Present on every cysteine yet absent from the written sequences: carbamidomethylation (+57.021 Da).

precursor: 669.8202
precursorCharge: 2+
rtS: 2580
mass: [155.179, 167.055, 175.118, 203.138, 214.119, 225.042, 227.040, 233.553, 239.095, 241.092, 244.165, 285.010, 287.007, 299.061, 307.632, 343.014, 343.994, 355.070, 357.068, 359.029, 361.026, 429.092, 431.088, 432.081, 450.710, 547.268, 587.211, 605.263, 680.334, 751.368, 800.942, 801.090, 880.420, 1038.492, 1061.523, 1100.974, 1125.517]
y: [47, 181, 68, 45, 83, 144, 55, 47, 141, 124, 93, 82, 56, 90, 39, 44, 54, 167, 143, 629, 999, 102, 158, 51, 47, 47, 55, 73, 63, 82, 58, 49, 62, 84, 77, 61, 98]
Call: VNSGTEATM(+15.99)SAVR
Assignment confidence: 90%
PTMs: oxidation on M9
Calculated mass: 1337.6245 Da
Mass error: +1.0 ppm
Bonds covered: 6 of 12
From protein: Glutamate-1-semialdehyde 2,1-aminomutase (hemL, O66998)
Organism: Aquifex aeolicus
Measured neutral mass: 1337.626 Da
Specificity: one end was not made by the enzyme
Matched peaks:
1125.517,y11
1038.492,y10
214.119,b2
751.368,y7
1061.523,y11-CH4SO
175.118,y1
680.334,y6
880.420,y8

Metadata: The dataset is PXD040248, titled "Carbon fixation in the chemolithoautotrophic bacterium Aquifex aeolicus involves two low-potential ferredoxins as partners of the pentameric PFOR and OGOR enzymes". Species: Aquifex aeolicus. Shotgun proteomic profiling of the chemolithoautotrophic hyperthermophile Aquifex aeolicus grown on hydrogen, thiosulfate and CO2, to check which carbon fixation enzymes (reverse TCA cycle, putative Wood-Ljungdahl-like pathway) are produced. These two runs are duplicate total-protein extracts prepared with the S-Trap method; there is no experimental contrast. The sample: strain: VF5; material: cells; medium: SME mineral medium with thiosulfate under H2/CO2; time: late exponential phase; extract: total protein extract (5% SDS), S-Trap digestion. Digestion: trypsin. Which instrument and fragmentation? Q Exactive and HCD.